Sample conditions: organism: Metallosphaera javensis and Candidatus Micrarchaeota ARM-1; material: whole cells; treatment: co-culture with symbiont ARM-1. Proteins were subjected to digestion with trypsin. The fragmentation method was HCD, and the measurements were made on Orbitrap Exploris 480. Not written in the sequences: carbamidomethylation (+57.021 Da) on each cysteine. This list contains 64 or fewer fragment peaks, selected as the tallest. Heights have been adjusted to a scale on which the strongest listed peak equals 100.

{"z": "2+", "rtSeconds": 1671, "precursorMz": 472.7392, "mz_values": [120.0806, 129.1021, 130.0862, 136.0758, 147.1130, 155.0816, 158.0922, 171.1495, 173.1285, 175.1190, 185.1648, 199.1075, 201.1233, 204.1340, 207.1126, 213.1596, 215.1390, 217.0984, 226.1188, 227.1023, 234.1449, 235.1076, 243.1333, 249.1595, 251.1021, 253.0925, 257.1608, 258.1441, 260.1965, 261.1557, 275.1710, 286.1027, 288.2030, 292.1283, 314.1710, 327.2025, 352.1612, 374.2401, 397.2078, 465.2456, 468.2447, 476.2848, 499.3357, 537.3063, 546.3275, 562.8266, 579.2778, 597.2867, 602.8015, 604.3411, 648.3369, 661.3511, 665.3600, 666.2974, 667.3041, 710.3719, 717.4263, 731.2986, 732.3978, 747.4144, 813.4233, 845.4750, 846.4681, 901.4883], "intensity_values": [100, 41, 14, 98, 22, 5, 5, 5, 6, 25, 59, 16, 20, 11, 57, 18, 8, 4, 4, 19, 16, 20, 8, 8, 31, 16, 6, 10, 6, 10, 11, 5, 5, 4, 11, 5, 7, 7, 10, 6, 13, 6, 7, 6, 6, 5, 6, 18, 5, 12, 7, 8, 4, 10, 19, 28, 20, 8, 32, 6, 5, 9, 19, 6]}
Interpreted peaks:
- 147.1130: y1
- 234.1449: y2
- 397.2078: y3
- 468.2447: y4
- 597.2867: y5
- 710.3719: y6
- 235.1076: b2
- 129.1021: y1-H2O
- 130.0862: y1-NH3
- 579.2778: y5-H2O
- 217.0984: b2-H2O
- 207.1126: a2
- 314.1710: internal LEA
- 136.0758: Y immonium
What it could be: {"AYLEAYSK": "99%"}
Modified residues: none; Error: -1.3 ppm; Intensity explained: 36%; Bond coverage: 6 of 7; Observed mass: 943.464 Da; Residues the ladder does not order: A1-Y2